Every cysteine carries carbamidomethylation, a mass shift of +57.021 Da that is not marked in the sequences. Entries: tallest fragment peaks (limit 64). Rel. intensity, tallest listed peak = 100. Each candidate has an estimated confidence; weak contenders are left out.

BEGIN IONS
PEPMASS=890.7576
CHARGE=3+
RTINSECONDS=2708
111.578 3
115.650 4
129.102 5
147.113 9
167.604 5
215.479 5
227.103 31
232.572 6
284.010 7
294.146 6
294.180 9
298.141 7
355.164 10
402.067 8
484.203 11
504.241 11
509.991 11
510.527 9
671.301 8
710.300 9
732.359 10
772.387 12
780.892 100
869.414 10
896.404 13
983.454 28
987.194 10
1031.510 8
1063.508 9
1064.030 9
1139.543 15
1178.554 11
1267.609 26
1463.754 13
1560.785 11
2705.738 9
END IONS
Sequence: [+42.0106]-ATPEPEAGEVSPPVGAGVNSNSWTFK (high, 90%)
Formula: C118H176N30O41
Backbone bonds with an ion: 8 of 25
Precursor neutral mass: 2669.251 Da
Fragment matches:
| m/z | ion |
|---|---|
| 129.102 | y1-H2O |
| 147.113 | y1 |
| 227.103 | internal PE |
| 294.146 | b3-H2O |
| 294.180 | y2 |
| 298.141 | internal PEA |
| 484.203 | internal PEAGE |
| 732.359 | y14++ |
| 772.387 | y15-NH3++ |
| 780.892 | y15++ |
| 869.414 | y7 |
| 983.454 | y8 |
| 1139.543 | y10 |
| 1267.609 | y12 |
| 1560.785 | y15 |

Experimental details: The sample was taken from Homo sapiens. Fragmentation | HCD.